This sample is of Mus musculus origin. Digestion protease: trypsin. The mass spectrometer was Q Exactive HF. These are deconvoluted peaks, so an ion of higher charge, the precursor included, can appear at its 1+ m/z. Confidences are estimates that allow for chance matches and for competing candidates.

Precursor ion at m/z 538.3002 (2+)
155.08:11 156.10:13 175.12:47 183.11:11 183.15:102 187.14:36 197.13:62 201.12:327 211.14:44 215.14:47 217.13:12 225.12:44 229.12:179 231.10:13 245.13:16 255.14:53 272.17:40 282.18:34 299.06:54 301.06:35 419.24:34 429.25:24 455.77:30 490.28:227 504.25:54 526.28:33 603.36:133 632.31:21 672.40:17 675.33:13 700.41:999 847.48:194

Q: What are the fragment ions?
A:
175.12	y1
272.17	y2
419.24	y3
490.28	y4
603.36	y5
700.41	y6
847.48	y7
229.12	b2
255.14	y2-NH3
201.12	a2
183.15	int PI-CO
211.14	int PI
217.13	int FP-CO
245.13	int FP
282.18	int PIA
429.25	int FPIA

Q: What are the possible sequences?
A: DIFPIAFPR (firm, 99%)

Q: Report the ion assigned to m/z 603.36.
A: m/z 603.36 is assigned as y5, that is, the last 5 residues (IAFPR), charge 1+.

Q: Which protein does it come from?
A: Lon protease homolog, mitochondrial (Lonp1, Q8CGK3), residues 930 to 938.

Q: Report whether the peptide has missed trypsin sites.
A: No.

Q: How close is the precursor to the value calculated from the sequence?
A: The theoretical m/z is 538.3004, which gives an error of -0.3 ppm.